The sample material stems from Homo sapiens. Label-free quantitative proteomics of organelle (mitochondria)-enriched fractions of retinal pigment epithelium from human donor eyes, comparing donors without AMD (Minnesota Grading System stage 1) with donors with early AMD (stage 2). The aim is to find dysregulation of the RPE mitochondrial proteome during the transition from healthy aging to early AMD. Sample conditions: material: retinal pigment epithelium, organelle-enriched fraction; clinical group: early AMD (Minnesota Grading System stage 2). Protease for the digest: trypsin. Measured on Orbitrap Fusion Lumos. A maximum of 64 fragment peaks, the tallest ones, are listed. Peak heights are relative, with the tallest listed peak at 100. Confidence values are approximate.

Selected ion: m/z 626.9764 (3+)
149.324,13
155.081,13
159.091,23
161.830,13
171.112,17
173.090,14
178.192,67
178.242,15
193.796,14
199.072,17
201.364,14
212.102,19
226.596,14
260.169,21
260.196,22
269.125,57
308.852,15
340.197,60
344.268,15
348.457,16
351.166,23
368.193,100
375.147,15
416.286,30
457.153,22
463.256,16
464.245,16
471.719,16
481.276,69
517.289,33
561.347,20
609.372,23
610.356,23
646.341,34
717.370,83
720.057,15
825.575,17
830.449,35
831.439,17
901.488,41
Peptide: AVC(cam)MLSNTTAIAEAWAR(me) (0.40)
Neutral mass: 1877.907 Da
Peaks accounted for:
y2	260.169
y4	517.289
y5	646.341
y6	717.370
y7	830.449
y8	901.488
b2	171.112
Imm-W	159.091